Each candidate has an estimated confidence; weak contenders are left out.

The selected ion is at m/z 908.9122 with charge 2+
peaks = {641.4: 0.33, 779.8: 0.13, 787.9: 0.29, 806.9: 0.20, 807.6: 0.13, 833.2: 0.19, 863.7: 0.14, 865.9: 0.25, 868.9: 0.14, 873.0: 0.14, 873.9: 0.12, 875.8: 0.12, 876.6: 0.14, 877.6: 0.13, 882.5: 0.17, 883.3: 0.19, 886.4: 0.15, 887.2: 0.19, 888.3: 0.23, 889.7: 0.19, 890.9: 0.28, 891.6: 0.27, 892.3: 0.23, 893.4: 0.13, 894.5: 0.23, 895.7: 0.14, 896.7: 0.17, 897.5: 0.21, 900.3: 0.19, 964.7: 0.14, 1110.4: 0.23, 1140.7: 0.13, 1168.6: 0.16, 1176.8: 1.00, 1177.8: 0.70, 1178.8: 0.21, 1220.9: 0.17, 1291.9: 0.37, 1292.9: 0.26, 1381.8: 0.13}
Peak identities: {"806.9": "y6", "863.7": "y7 +G", "964.7": "y8 +T", "1176.8": "y10 +PD", "1291.9": "y11 +D", "641.4": "b6", "1140.7": "b11", "1381.8": "b13 +QI", "900.3": "prec-H2O²⁺", "1177.8": "y10 isotope", "1292.9": "y11 isotope"}
Putative peptide: AGYSFDPDTGEQIFNR
Probability correct: 99%
Formula: C80H113N21O28; Calculated mass: 1815.8064 Da; Share of listed intensity explained: 40%; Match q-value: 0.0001; Stretches of unproven order: A1-F5, P7-D8, Q12-I13, F14-R16

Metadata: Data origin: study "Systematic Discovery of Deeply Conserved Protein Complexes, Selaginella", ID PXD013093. This sample is of Selaginella moellendorffii origin. Sample conditions: run type: fraction series; material: green tissue; extract: native protein extract, size exclusion chromatography; fraction: SEC fraction 20. Proteolysis was carried out with trypsin. Which instrument? Orbitrap Fusion Lumos. The fragment scans are low resolution (about ±0.5 m/z).